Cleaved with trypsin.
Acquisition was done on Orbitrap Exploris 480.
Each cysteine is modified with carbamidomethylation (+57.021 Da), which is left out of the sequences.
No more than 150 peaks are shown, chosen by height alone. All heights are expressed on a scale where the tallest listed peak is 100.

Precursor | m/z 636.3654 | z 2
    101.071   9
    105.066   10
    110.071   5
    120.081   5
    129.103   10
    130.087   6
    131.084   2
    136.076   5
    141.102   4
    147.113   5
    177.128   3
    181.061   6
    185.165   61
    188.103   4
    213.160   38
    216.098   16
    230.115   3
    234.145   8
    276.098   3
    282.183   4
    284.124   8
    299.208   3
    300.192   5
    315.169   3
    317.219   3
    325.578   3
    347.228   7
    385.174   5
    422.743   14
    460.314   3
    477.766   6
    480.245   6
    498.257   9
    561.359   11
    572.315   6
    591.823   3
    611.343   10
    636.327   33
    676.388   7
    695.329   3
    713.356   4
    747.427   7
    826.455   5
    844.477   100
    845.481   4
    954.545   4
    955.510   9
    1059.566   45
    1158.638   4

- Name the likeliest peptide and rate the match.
  IVSQPADTLLSK - near certain

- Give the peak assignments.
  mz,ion
101.071,immonium Q
129.103,y1-H2O
130.087,y1-NH3
147.113,y1
185.165,a2
188.103,SQ-CO internal
213.160,b2
216.098,SQ internal
234.145,y2
282.183,b3-H2O
284.124,PAD internal
300.192,b3
315.169,VSQ internal
347.228,y3
385.174,PADT internal
422.743,y8^2
460.314,y4
477.766,y9-H2O^2
498.257,PADTL internal
561.359,y5
611.343,PADTLL internal
676.388,y6
747.427,y7
844.477,y8
845.481,y8+i
955.510,y9-NH3
1059.566,y10
1158.638,y11